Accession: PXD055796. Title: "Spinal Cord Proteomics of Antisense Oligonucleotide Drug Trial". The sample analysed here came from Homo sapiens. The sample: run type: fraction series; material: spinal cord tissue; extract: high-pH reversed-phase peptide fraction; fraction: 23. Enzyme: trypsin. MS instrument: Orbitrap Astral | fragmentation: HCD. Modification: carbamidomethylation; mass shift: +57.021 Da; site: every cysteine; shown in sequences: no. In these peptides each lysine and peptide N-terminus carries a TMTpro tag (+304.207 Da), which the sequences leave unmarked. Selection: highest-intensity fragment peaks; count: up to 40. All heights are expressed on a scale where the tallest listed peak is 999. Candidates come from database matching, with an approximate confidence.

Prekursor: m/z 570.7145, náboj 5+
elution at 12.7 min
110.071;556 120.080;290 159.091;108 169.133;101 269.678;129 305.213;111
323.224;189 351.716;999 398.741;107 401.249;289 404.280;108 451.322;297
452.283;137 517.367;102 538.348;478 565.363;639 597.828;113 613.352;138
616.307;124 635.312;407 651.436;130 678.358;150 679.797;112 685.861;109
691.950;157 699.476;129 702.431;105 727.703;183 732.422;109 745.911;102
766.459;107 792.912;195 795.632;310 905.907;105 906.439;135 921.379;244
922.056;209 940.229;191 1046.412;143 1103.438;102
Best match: FLHVPDTFEGHFDGVPVISK
Match confidence: 0.99
Modifications: only the fixed ones | Monoisotopic mass: 2848.5409 Da | Mass error: -1.7 ppm | Matched intensity: 58% | Cleavages seen: 10 of 19
Assignments:
- immonium H, 110.07
- immonium F, 120.08
- y2++, 269.68
- cleaved tag, 305.21
- b3++, 351.72
- b4++, 401.25
- y1+, 451.32
- b1+, 452.28
- y2+, 538.35
- b2+, 565.36
- b13+++, 616.31
- b14+++, 635.31
- y3+, 651.44
- b3+, 702.43
- b11++, 792.91